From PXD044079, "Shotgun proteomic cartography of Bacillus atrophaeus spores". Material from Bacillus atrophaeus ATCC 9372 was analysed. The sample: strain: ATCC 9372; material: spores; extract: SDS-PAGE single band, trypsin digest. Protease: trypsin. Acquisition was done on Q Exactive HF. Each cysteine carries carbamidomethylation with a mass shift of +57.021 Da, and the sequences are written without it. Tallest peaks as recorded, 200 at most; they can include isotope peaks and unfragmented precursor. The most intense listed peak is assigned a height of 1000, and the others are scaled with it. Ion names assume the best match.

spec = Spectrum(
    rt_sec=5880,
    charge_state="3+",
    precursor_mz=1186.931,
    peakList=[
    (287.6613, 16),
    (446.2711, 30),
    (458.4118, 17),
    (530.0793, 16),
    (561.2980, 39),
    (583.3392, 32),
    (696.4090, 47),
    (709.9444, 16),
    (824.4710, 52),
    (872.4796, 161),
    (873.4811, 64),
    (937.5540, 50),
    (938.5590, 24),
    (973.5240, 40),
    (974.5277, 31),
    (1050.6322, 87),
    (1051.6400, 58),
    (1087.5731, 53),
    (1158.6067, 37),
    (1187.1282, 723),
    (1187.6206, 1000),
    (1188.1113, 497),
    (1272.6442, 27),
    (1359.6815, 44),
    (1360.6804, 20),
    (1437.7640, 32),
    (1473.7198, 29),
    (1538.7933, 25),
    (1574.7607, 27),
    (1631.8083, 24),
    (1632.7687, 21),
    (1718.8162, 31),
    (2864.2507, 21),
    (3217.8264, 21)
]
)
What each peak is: 446.2711 is y4; 561.2980 is y5 +D; 872.4796 is y8 +PTL; 973.5240 is y9 +T; 1087.5731 is y10 +N; 1158.6067 is y11 +A; 1272.6442 is y12 +N; 1359.6815 is y13 +S; 1473.7198 is y14 +N; 1574.7607 is y15 +T; 1631.8083 is y16 +G; 1718.8162 is y17 +S; 583.3392 is b5; 696.4090 is b6 +L; 824.4710 is b7 +Q; 937.5540 is b8 +L; 1050.6322 is b9 +L; 1437.7640 is b13; 1538.7933 is b14 +T; 873.4811 is y8+i; 938.5590 is b8+i; 974.5277 is y9+i; 1051.6400 is b9+i; 1360.6804 is y13+i
Candidate: ARQQVLQLLGSNETGSSASGTNSNANTPTLDSLAR - very strong, 99%
Modified residues: none | Chemical formula: C144H244N48O57 | Monoisotopic mass: 3557.7670 Da | Backbone bonds with an ion: 19 of 34 | Protein match: ClpC (BATR1942_19040, A0ABN3ZFB9) | Protein positions: 134-168 | Observed mass: 3557.771 Da | Stretches of unproven order: A1-V5, G10-E13, G15-A18, P28-L30, S32-R35